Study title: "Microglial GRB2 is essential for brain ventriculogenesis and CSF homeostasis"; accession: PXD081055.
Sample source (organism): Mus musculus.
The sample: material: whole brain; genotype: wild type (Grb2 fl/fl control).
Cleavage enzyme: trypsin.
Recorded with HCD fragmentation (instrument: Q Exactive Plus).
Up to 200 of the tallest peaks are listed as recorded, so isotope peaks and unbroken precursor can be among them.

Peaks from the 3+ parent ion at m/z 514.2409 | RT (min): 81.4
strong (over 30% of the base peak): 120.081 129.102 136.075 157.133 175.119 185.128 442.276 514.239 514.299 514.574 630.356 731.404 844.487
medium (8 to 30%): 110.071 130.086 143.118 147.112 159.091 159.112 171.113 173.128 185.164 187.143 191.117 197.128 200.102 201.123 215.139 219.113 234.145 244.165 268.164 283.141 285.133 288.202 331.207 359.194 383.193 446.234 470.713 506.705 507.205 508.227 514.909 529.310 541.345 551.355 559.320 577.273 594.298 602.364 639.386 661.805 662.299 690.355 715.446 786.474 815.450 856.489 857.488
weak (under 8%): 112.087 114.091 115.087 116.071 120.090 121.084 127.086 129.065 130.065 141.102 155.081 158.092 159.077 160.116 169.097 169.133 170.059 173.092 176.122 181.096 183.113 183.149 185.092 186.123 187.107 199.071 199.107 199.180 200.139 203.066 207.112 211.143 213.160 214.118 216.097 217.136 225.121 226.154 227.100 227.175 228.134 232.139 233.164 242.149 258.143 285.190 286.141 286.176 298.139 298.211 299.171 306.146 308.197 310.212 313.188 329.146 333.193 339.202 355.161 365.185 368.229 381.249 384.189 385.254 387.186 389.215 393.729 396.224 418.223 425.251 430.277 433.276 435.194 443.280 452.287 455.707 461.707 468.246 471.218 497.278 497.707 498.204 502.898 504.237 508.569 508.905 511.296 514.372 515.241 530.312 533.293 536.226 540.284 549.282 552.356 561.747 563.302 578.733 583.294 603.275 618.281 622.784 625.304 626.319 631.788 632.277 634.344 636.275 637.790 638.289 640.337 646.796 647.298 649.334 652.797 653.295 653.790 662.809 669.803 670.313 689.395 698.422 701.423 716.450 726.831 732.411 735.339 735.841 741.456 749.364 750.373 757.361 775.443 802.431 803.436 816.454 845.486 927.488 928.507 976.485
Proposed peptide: AFSIQGAPSDSGPLR plus a calcium ion in place of two protons (+37.947 Da), site not determined, 60% / another sequence or form, 40%
Neutral mass: 1539.701 Da
Fragment ions: 112.09: Imm-R-17, 120.08: Imm-F, 121.08: Imm-F isotope, 158.09: y1-17, 175.12: y1, 176.12: y1 isotope, 191.12: a2, 219.11: b2, 268.16: internal GPL, 288.20: y2, 299.17: internal IQG, 306.15: b3, 368.23: y3-17, 385.25: y3, 425.25: y4-17, 442.28: y4, 443.28: y4 isotope, 508.57: parent-17^3, 508.91: parent-17^3 isotope, 511.30: y5-18, 514.24: parent^3, 514.57: parent^3 isotope, 514.91: parent^3 2nd isotope, 515.24: parent^3 3rd isotope, 529.31: y5, 530.31: y5 isotope, 561.75: y11^2, 618.28: y12^2, 652.80: y13-18^2, 653.30: y13-18^2 isotope, 661.81: y13^2, 726.83: y14-17^2, 735.34: y14^2, 735.84: y14^2 isotope